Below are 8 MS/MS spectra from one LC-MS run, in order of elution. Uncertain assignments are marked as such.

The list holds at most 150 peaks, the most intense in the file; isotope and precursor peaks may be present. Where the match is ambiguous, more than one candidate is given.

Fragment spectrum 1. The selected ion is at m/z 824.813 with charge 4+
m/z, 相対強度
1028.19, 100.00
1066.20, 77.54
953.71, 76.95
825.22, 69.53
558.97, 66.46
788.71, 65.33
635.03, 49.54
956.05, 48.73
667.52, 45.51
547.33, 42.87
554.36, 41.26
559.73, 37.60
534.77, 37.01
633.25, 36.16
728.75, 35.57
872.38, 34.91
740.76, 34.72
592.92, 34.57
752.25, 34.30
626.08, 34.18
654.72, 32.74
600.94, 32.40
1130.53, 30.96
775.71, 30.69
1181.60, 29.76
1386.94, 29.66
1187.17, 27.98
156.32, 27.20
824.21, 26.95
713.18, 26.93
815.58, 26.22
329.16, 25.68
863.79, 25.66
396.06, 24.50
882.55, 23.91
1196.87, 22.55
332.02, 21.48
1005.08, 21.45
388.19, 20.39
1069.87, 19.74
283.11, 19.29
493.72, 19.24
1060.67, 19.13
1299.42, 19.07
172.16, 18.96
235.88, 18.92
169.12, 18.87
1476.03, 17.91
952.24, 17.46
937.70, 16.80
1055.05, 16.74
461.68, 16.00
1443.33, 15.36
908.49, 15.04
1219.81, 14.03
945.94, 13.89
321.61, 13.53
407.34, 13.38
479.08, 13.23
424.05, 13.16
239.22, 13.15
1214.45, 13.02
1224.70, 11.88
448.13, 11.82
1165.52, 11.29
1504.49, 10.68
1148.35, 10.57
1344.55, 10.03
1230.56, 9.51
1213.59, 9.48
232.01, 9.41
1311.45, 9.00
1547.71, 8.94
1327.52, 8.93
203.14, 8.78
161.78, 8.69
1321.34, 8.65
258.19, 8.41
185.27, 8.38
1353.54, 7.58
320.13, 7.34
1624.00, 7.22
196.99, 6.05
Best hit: not identified
Neutral mass: 3295.223 Da

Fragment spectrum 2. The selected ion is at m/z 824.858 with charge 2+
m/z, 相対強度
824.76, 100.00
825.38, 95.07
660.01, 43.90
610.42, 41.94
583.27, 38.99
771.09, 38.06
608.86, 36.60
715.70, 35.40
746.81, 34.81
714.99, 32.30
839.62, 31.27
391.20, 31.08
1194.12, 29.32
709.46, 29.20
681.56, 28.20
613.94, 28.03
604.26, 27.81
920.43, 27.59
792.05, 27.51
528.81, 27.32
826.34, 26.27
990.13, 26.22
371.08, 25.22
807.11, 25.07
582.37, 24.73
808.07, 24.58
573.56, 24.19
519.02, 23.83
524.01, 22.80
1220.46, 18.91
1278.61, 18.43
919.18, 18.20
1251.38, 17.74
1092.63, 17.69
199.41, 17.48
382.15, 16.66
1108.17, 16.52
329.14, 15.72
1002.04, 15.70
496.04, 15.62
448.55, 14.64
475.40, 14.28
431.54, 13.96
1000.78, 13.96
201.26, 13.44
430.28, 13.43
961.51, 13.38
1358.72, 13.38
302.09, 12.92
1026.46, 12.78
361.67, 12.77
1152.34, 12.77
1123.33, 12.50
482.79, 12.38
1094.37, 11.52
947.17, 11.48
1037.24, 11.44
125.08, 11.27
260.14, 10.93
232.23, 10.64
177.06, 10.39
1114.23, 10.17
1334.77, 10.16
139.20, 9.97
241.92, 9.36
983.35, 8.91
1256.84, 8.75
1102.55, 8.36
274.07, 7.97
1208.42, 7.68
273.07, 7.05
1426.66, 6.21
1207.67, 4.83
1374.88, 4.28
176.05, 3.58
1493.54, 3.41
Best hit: [Gln->pyro-Glu]-QGSDADGDGSEQKPFK
Assignment confidence: likely
Neutral mass: 1647.701 Da
Assigned peaks: 391.20 y3; 920.43 y8; 1092.63 y10; 1207.67 y11; 604.26 y11²⁺; 1278.61 y12; 371.08 b4; 613.94 b7

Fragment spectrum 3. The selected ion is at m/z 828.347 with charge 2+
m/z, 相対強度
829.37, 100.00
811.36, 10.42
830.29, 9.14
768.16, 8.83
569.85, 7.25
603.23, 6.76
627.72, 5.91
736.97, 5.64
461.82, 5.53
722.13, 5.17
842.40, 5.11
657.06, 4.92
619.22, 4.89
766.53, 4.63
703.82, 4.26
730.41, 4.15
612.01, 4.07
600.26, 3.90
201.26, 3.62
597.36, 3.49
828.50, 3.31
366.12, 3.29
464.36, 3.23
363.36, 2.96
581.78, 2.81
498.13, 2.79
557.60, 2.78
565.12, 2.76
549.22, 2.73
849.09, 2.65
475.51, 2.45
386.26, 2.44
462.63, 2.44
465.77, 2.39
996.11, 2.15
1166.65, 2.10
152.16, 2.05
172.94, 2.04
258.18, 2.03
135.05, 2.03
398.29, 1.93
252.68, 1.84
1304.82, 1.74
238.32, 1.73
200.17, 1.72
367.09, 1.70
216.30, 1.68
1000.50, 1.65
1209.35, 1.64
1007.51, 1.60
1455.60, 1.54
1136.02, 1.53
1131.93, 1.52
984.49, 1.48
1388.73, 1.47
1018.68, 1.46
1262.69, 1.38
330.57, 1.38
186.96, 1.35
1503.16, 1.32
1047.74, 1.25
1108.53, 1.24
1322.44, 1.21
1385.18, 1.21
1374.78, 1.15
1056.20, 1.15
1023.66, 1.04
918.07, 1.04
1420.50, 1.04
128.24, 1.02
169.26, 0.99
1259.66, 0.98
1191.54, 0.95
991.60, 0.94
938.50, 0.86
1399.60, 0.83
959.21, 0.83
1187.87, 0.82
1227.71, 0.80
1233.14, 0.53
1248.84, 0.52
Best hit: none found
Neutral mass: 1654.679 Da

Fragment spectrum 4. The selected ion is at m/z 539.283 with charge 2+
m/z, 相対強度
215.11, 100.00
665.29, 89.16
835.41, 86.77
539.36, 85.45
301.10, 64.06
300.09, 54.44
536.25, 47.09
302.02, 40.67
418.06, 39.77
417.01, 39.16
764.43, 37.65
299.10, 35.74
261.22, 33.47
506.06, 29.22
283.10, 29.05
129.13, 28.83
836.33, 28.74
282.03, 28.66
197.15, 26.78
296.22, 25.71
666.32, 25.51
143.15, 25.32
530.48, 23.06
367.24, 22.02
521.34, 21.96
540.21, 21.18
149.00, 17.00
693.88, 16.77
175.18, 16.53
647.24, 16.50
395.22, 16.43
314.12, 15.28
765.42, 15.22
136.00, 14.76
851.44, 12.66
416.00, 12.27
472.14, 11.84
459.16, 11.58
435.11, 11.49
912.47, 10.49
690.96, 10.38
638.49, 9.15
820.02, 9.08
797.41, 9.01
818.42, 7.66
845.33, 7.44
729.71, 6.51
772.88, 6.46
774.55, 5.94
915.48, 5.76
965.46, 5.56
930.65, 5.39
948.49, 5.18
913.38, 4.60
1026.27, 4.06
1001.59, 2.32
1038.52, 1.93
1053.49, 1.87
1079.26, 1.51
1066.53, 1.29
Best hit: EIAVEFQNK
Assignment confidence: probable
Neutral mass: 1076.551 Da
Assigned peaks: 261.22 y2; 536.25 y4; 665.29 y5; 764.43 y6; 835.41 y7; 418.06 y7²⁺; 948.49 y8; 314.12 b3; 129.13 y1-H2O; 647.24 y5-H2O; 818.42 y7-NH3; 296.22 b3-H2O; 395.22 b4-H2O; 215.11 a2; 530.48 precursor-H2O²⁺; 666.32 y5 13C; 765.42 y6 13C; 836.33 y7 13C

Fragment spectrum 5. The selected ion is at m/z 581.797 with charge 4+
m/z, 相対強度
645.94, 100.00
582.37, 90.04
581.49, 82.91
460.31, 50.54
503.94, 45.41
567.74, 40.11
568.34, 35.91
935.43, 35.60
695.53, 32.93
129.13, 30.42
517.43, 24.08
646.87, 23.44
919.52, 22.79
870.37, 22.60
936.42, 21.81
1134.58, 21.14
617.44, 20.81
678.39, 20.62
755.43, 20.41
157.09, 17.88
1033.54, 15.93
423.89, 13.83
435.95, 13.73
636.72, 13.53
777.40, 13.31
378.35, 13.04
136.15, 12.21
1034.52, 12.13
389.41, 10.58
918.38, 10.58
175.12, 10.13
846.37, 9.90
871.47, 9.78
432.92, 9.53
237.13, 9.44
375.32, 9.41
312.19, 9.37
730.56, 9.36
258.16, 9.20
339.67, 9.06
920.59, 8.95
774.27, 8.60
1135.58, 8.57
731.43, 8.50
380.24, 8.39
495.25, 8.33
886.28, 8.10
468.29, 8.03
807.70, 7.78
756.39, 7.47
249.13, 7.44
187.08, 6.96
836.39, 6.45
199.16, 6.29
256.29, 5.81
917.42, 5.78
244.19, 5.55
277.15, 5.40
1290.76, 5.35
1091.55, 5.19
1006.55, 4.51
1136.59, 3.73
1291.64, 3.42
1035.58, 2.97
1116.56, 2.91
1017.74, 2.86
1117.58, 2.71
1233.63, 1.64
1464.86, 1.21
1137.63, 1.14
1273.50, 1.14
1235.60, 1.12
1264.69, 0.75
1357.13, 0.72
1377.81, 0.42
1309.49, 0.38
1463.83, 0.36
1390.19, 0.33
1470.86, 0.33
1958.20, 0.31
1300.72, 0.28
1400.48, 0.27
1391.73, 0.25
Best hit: unknown
Neutral mass: 2323.159 Da

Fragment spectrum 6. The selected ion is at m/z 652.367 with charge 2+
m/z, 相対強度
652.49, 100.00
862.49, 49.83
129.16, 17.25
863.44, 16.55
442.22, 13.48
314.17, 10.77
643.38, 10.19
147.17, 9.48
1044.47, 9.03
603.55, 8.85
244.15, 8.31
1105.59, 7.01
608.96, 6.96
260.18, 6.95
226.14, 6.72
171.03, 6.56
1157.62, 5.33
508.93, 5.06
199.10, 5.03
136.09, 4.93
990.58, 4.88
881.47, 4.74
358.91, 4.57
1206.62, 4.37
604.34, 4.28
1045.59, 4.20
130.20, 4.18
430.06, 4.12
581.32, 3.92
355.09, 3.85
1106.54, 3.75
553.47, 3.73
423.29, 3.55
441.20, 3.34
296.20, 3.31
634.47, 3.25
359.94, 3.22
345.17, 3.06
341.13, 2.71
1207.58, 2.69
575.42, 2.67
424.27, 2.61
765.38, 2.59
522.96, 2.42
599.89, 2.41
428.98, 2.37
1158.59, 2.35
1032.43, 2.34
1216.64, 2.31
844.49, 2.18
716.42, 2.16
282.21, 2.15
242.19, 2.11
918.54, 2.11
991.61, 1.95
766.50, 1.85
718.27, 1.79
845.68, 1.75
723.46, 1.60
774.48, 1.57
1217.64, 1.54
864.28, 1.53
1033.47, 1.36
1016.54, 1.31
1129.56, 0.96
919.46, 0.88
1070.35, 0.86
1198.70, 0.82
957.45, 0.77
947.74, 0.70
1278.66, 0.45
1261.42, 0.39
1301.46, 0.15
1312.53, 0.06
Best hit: unidentified
Neutral mass: 1302.719 Da

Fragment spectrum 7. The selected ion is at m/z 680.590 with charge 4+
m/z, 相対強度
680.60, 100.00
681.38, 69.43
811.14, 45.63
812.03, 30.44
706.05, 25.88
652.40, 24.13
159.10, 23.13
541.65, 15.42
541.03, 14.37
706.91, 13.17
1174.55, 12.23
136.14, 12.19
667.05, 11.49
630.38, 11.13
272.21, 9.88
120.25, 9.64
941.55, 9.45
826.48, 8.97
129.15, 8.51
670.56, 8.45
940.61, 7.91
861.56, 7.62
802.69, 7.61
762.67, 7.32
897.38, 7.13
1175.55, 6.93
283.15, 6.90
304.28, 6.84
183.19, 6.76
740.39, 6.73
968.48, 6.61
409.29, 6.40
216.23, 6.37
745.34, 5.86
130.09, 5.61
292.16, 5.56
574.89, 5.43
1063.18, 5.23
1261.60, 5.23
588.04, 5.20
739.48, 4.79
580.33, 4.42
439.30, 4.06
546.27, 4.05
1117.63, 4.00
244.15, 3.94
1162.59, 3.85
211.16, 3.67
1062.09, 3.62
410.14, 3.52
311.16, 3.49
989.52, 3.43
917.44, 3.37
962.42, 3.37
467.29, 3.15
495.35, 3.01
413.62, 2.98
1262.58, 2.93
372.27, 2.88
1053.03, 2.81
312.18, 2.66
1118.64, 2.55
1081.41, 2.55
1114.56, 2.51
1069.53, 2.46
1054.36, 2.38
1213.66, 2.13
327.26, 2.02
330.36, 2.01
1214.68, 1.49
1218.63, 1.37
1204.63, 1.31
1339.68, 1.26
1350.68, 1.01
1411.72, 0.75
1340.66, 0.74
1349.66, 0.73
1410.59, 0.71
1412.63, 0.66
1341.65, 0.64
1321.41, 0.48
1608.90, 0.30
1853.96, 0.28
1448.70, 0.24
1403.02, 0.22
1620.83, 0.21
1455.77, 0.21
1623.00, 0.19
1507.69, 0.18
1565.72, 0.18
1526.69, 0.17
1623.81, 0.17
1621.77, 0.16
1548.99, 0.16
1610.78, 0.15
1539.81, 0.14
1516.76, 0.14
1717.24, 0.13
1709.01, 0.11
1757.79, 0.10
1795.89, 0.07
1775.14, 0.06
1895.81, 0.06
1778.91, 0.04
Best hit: no reliable match
Neutral mass: 2718.331 Da

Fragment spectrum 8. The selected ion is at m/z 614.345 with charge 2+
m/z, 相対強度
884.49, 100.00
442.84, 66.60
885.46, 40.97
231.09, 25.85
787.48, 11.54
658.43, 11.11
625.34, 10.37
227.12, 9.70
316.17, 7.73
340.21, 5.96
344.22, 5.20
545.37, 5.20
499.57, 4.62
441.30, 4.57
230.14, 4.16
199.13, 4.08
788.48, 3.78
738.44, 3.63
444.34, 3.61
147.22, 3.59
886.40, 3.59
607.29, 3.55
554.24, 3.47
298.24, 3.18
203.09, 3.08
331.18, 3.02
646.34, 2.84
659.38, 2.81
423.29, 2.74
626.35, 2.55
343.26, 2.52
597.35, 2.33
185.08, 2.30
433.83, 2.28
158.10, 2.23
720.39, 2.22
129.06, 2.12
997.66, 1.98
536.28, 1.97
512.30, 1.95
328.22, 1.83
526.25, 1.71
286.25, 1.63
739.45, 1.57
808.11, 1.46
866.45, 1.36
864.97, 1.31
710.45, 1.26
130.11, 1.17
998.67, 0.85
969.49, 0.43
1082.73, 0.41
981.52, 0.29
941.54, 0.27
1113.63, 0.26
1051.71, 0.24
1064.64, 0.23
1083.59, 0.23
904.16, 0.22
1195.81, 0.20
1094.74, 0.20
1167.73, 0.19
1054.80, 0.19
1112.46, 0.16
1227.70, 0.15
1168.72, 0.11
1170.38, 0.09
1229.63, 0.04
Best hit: unidentified
Neutral mass: 1226.675 Da

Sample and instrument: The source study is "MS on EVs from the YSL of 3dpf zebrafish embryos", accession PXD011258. Source organism: Danio rerio. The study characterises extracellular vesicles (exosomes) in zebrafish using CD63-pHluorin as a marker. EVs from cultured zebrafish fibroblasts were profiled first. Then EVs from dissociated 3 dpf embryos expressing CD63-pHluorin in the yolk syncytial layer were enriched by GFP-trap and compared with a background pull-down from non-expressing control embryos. Digestion enzyme: trypsin. Fragment spectra were generated by HCD and measured on LTQ Orbitrap. Low-resolution MS/MS; allow 0.5 m/z on fragment masses.